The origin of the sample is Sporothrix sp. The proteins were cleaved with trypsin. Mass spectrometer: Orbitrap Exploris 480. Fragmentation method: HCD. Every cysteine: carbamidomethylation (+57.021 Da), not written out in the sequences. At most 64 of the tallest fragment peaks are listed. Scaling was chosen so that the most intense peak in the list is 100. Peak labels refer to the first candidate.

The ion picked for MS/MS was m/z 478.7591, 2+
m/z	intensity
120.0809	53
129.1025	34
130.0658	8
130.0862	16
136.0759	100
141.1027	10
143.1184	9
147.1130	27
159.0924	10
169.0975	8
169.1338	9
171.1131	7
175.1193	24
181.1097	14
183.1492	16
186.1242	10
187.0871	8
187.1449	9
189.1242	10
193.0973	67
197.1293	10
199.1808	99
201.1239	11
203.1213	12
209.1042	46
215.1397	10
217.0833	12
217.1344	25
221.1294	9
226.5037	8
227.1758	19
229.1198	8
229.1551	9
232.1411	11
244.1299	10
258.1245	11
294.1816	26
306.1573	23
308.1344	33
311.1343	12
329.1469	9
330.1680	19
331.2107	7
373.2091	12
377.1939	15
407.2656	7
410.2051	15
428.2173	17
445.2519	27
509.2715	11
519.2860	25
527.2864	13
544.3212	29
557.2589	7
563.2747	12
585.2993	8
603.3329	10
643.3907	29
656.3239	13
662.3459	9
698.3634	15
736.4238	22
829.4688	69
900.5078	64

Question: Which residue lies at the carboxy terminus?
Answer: Lysine (K).

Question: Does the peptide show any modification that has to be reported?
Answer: No, none.

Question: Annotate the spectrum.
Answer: 120.08 (immonium F), 129.10 (y1-H2O), 130.09 (y1-NH3), 136.08 (immonium Y), 147.11 (y1), 193.10 (a2), 294.18 (y2), 330.17 (internal-SEL), 407.27 (y3), 736.42 (y6)

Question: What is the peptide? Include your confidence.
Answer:
1) GYSELLFK 0.95
Further peaks fit a co-eluting peptide: LLPAHAWVVNVGR/3 at m/z 477.95, with 175.12 (y1), 227.18 (b2), 232.14 (y2), 331.21 (y3), 445.25 (y4), 544.32 (y5), 643.39 (y6), 829.47 (y7), 900.51 (y8)